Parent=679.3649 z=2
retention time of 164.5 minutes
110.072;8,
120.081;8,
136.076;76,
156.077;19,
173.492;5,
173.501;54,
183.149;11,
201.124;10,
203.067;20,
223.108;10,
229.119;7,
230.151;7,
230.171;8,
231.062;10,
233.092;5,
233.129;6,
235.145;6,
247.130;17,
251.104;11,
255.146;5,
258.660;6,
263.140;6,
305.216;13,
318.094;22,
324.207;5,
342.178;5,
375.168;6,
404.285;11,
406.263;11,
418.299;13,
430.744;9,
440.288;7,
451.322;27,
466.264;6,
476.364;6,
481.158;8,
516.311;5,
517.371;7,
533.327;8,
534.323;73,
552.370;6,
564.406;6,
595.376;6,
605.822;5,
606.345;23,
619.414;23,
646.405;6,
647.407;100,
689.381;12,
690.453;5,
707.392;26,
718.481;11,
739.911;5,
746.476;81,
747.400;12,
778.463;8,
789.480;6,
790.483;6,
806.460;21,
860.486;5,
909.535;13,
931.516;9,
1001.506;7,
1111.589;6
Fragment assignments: y2 +DL 247.130; b1 +[TMTpro]-T 406.263; b2 +Q 534.323; b3 +I 647.407; b4 +V 746.476; b5 +Y 909.535; y2-H2O 229.119; b2-H2O 516.311; a3 619.414; a4 718.481; int SD 203.067; int YS-CO 223.108; int DD 231.062; int YS-H2O 233.092; int VY-CO 235.145; int YS 251.104; int VY 263.140; int SDD 318.094; int YSDD 481.158; immonium Y 136.076; intact tag 305.216
Putative peptide: [TMTpro]-TQIVYSDDL
How sure: 0.99
Also possible: n/a
Mods: a TMTpro tag on the N-terminus
Molecular formula: C54[13C]7H97N11[15N]2O21
Precursor mass error: +4.0 ppm
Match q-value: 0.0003
Source protein: Negative elongation factor E (Nelfe, P19426)
Residues: 367-375
Protein's organism: Mus musculus

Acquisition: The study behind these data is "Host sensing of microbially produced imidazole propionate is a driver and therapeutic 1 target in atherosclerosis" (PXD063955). The analysed material came from Mus musculus. Protease used: trypsin. Tandem mass spectra were obtained on Orbitrap Fusion by means of HCD fragmentation.